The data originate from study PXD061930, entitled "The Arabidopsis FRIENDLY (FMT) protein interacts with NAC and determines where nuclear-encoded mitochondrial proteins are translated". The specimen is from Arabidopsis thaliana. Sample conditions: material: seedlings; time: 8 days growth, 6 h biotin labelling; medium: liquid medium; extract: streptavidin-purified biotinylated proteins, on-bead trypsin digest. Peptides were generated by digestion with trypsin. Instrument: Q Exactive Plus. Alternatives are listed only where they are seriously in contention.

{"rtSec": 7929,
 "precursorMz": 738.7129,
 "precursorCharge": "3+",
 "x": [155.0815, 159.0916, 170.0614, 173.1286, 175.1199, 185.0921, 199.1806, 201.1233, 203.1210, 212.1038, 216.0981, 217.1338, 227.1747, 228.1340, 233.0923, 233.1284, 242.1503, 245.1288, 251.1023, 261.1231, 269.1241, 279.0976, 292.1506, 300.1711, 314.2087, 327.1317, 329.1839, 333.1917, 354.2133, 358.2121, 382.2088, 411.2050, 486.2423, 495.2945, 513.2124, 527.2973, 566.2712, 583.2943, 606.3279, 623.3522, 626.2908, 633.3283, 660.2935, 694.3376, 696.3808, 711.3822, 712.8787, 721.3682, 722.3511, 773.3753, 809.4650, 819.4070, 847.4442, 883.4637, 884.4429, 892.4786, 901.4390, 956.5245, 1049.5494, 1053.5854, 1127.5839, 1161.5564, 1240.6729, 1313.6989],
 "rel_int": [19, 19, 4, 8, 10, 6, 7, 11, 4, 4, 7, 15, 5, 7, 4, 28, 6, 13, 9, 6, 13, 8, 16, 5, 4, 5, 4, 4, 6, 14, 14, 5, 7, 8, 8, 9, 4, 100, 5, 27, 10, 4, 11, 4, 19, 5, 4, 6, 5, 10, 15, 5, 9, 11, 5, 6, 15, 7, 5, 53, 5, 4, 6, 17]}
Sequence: YDPGNILQPYPFLIPSSHR
Confidence: 99%
Chemical formula: C104H152N26O28
Calculated monoisotopic mass: 2213.1269 Da
Peak annotations: 155.0815 [internal PG] | 175.1199 [y1] | 185.0921 [internal PS] | 199.1806 [internal IL-CO] | 217.1338 [internal PF-CO] | 227.1747 [internal IL] | 228.1340 [internal NI] | 233.1284 [internal PY-CO] | 242.1503 [internal LQ] | 245.1288 [internal PF] | 251.1023 [a2] | 261.1231 [internal PY] | 269.1241 [internal PGN] | 279.0976 [b2] | 292.1506 [y5++] | 358.2121 [internal PFL] | 382.2088 [internal PGNI] | 486.2423 [y4] | 495.2945 [internal PGNIL] | 527.2973 [y9++] | 566.2712 [y5-NH3] | 583.2943 [y5] | 623.3522 [internal PGNILQ] | 660.2935 [b6] | 696.3808 [y6] | 712.8787 [y12-NH3++] | 773.3753 [b7] | 809.4650 [y7] | 901.4390 [b8] | 956.5245 [y8] | 1053.5854 [y9] | 1161.5564 [b10] | 1313.6989 [y11]